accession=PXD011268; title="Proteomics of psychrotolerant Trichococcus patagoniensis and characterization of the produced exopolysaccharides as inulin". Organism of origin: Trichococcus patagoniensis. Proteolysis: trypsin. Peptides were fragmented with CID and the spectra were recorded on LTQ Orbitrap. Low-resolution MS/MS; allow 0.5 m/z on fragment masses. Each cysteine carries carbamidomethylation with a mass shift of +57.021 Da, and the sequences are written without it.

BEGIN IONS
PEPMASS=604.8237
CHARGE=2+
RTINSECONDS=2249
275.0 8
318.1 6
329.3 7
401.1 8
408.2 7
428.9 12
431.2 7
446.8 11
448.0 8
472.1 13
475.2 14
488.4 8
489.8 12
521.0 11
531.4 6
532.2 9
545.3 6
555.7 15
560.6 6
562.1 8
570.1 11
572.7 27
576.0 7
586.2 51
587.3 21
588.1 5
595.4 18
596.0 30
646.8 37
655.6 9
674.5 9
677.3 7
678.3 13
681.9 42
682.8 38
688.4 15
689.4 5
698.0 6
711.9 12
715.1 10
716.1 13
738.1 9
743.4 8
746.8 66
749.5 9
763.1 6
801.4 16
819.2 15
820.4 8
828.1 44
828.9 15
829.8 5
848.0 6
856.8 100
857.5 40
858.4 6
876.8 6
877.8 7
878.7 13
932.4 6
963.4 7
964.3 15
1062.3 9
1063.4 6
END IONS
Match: M[+15.9949]PYITDILAR - 90%
PTMs: oxidation on M1; Share of listed intensity explained: 12%; Backbone bonds with an ion: 5 of 9; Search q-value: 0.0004; Protein: Enolase (eno, A0A2T5IN80); Residues: 1-10; Neutral mass: 1207.633 Da; Order taken from the database: P2-Y3, D6-L8, A9-R10
Annotation: 596.0 precursor-H2O^2; 587.3 y5; 801.4 y7; 688.4 y6; 401.1 y7^2; 408.2 b3; 963.4 b8; 531.4 y9^2; 689.4 y6 iso1